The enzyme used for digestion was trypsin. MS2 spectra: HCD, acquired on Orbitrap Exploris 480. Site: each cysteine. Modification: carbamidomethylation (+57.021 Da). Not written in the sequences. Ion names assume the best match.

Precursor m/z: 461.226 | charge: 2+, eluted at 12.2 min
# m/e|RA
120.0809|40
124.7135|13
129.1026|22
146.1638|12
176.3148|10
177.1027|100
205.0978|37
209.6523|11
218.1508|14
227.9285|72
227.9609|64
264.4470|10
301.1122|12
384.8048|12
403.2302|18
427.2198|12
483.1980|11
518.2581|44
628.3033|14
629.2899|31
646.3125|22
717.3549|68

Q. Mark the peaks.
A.
a2+ 177.1027
y7+ 717.3549
y5+ 518.2581
immonium F 120.0809
b2+ 205.0978
y6-NH3+ 629.2899
y6+ 646.3125
y1-H2O+ 129.1026
y4+ 403.2302
y6-H2O+ 628.3033
y2+ 218.1508

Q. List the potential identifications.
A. GFAQDGQAK (firm)

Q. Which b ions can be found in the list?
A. b2.

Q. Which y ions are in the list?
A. y2, y4, y5, y6 and y7.

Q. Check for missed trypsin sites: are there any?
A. The peptide contains none.